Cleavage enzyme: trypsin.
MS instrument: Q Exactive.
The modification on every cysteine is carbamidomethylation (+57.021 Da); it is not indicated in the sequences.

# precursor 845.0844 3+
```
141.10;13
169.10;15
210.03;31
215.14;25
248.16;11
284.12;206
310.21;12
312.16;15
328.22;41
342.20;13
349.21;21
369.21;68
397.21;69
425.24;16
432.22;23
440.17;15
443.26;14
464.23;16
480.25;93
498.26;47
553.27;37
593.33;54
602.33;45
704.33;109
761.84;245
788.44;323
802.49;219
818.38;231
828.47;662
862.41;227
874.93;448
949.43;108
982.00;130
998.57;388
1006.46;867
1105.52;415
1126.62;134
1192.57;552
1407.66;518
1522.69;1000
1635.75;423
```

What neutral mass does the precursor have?
2532.231 Da, i.e. (m/z − 1.00728) × 3.

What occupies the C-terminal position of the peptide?
The residue is lysine (K).

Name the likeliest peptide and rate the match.
SSPADITILLDGSASVGSHNFDTTK, near certain

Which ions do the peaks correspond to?
internal PA-CO 141.10; internal PA 169.10; internal IT 215.14; y2 248.16; internal PAD 284.12; internal ITI-H2O 310.21; internal ITI 328.22; internal LLD 342.20; y3 349.21; internal PADI 397.21; b5-H2O 440.17; y4 464.23; internal PADIT 498.26; y10++ 553.27; y14++ 704.33; y15++ 761.84; y16++ 818.38; y7 862.41; y17++ 874.93; y8 949.43; y19++ 982.00; y9 1006.46; y10 1105.52; b11 1126.62; y11 1192.57; y14 1407.66; y15 1522.69; y16 1635.75

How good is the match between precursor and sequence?
We calculate m/z 845.0854, so the error is -1.2 ppm.

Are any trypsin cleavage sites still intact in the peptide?
None present.

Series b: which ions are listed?
b11.